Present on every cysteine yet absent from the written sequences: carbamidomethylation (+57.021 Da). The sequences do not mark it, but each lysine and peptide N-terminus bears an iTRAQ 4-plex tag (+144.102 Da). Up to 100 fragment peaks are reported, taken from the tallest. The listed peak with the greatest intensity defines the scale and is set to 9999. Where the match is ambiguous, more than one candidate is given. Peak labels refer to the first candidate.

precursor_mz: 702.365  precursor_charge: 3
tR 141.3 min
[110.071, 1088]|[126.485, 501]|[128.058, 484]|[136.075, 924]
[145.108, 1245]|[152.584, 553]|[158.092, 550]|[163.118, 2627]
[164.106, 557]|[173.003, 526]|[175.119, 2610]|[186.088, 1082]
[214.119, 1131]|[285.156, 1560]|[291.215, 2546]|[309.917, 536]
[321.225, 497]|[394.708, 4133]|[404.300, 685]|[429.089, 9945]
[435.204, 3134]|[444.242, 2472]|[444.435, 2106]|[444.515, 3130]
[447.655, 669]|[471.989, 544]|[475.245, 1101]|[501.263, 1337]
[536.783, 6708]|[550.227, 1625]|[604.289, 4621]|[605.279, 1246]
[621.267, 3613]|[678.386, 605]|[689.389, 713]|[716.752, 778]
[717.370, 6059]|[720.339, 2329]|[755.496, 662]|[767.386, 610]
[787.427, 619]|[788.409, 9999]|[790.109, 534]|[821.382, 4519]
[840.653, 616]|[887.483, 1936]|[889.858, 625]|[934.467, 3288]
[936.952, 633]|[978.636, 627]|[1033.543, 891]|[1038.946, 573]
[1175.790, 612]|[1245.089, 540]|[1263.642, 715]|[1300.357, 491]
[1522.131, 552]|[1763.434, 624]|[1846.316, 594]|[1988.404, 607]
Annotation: {"145.11": "cleaved tag", "152.58": "y2(2+)", "158.09": "y1-17", "175.12": "y1", "186.09": "NA internal", "214.12": "VN internal", "285.16": "AVN internal", "435.20": "y3", "475.25": "b3", "550.23": "y4", "604.29": "b4", "621.27": "y5", "717.37": "b5", "720.34": "y6", "788.41": "b6", "821.38": "y7", "887.48": "b7", "934.47": "y8", "1033.54": "y9"}
Proposed sequence: QMAEIAVNAVLTVADMER, 0.99
Theoretical neutral mass: 2104.0778 Da | Taxon: Homo sapiens | Residues whose order the peaks leave open: Q1-A3, N8-A9

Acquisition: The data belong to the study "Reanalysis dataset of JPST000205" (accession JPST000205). Sampled organism(s): Homo sapiens. Quantitative proteomics comparing a metastatic clone of the colorectal cancer cell line HCT116 with its non-metastatic parent clone. Samples were iTRAQ 4-plex labelled (metastatic: 116/117. Recorded for this sample: strain: HCT116; material: cells; health: colorectal cancer; itraq mix: metastatic clone (116, 117) vs non-metastatic parent clone (114, 115). The protease used was trypsin. Mass spectrometer: LTQ Orbitrap Velos.